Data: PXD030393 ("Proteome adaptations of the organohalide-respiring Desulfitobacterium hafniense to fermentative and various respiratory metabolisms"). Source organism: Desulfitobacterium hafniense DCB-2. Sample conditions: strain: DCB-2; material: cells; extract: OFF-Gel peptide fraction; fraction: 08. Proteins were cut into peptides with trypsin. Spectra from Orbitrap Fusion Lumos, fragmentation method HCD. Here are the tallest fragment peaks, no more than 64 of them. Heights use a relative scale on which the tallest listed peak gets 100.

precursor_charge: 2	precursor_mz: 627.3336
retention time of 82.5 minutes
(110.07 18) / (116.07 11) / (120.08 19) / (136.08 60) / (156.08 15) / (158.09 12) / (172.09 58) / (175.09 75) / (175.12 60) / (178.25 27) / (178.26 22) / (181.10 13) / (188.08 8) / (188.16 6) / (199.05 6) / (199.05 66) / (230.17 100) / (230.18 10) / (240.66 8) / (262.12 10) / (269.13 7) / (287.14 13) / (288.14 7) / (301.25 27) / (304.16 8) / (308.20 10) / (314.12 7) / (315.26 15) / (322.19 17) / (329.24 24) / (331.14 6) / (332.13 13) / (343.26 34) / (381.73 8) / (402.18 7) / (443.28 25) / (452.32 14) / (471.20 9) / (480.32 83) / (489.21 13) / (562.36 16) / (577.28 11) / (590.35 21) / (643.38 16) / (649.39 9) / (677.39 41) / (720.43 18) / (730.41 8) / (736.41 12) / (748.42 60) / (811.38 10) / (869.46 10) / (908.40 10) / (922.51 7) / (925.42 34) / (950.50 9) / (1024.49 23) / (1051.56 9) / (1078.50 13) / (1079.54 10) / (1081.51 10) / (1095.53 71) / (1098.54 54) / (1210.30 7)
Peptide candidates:
1. (+229.16)-VNFSAW(+15.99)ER (90%)
Theoretical neutral mass: 1252.6403 Da | Error: +9.8 ppm | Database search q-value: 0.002 | Species: Desulfitobacterium hafniense | Order not shown by the fragments: none
Assigned peaks: 120.08 Imm-F, 158.09 y1-NH3+, 175.12 y1+, 230.17 whole tag, 287.14 y2-NH3+, 301.25 a1+, 304.16 y2+, 329.24 b1+, 443.28 b2+, 489.21 y3-NH3+, 562.36 a3+, 577.28 y4+, 590.35 b3+, 649.39 a4+, 677.39 b4+, 720.43 a5+, 730.41 b5-H2O+, 748.42 b5+, 811.38 y6+, 908.40 y7-NH3+, 922.51 a6+, 925.42 y7+, 950.50 b6+, 1051.56 a7+, 1079.54 b7+